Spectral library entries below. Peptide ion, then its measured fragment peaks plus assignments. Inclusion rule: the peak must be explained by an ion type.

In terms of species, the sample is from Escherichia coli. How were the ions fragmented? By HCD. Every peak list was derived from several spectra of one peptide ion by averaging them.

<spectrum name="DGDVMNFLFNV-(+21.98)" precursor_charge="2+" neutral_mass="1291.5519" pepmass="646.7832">
<mz_array>104.053 120.081 145.061 173.056 254.112 270.073 288.083 401.181 661.334 758.346 775.375 889.390 906.416 1005.485 1120.519</mz_array>
<intensity_array>0.084 1.000 0.220 0.392 0.193 0.081 0.650 0.147 0.070 0.099 0.187 0.254 0.604 0.193 0.073</intensity_array>
<ion>"imm. M" "imm. F" "a2" "b2" "y2" "b3-H2O" "b3" "y3" "y5" "y6-NH3" "y6" "y7-NH3" "y7" "y8" "y9"</ion>
</spectrum>
Probability correct: 99%

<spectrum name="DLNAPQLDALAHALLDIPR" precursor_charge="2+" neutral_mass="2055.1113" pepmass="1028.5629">
<mz_array>175.120 201.125 272.174 283.146 343.164 385.261 414.201 454.233 821.974 857.483 934.557 1005.597 1189.709 1304.743 1642.942</mz_array>
<intensity_array>0.703 0.451 0.398 0.372 0.650 0.644 0.326 0.397 1.000 0.323 0.535 0.590 0.357 0.508 0.873</intensity_array>
<ion>"y1" "a2" "y2" "NAP internal" "b3" "y3" "b4" "PQLD internal" "y15 2+" "y16 2+" "y8" "y9" "y11" "y12" "y15"</ion>
</spectrum>
Probability correct: 99%

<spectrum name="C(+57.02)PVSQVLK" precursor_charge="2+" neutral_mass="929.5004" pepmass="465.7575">
<mz_array>70.066 72.081 84.045 84.081 86.097 101.071 129.102 130.086 133.043 147.113 169.133 197.128 216.098 230.096 258.090 260.197 357.158 359.265 385.742 412.219 414.235 456.751 511.287 554.238 572.249 574.355 673.424</mz_array>
<intensity_array>0.271 0.282 0.046 0.299 1.000 0.056 0.215 0.169 0.337 0.300 0.109 0.056 0.075 0.066 0.039 0.148 0.126 0.050 0.082 0.044 0.033 0.036 0.048 0.048 0.039 0.191 0.082</intensity_array>
<ion>"imm. P" "imm. V" "imm. Q-NH3" "imm. K-NH3" "imm. L/I" "imm. Q" "y1-H2O" "y1-NH3" "a1" "y1" "PV-CO internal" "PV internal" "SQ internal" "a2" "b2" "y2" "b3" "y3" "y7 2+" "PVSQ internal" "VSQV internal" "p-H2O 2+" "PVSQV internal" "b5-H2O" "b5" "y5" "y6"</ion>
</spectrum>
Probability correct: 99%